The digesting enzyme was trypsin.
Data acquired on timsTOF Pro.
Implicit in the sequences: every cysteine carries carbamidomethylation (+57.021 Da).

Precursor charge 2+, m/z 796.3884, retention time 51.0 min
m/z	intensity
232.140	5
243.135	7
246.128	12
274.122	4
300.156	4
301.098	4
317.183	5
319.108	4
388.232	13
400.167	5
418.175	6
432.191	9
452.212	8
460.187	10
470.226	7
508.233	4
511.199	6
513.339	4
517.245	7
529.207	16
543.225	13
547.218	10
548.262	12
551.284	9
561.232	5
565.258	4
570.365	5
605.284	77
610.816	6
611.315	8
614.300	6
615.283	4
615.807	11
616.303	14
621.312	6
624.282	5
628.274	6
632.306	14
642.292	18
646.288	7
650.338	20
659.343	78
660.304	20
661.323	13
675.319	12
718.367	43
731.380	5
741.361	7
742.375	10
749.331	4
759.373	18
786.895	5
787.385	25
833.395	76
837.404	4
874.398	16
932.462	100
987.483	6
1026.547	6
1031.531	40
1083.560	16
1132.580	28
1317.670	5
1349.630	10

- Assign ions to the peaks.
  {"232.140": "y2 +GR", "388.232": "y4 +GV", "548.262": "y5 +C", "605.284": "y6 +G", "718.367": "y7 +L", "833.395": "y8 +D", "932.462": "y9 +V", "1031.531": "y10 +V", "1132.580": "y11 +T", "1349.630": "y13 +GC", "675.319": "y13^2", "243.135": "b2 +LE", "300.156": "b3 +G", "460.187": "b4 +C", "561.232": "b5 +T", "660.304": "b6 +V", "759.373": "b7 +V", "874.398": "b8 +D", "987.483": "b9 +L", "543.225": "b5-H2O", "642.292": "b6-H2O", "741.361": "b7-H2O", "432.191": "a4", "632.306": "a6", "731.380": "a7", "787.385": "prec-H2O^2", "301.098": "int GCT-H2O", "319.108": "int GCT", "418.175": "int GCTV"}

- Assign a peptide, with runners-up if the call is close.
  LEGCTVVDLGCGVGR
Conf.: confident, 99%

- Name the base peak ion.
  At m/z 932.462: y9, corresponding to the last 9 residues (VDLGCGVGR), charge 1+.

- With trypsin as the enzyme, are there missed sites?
  Missed cleavages: none.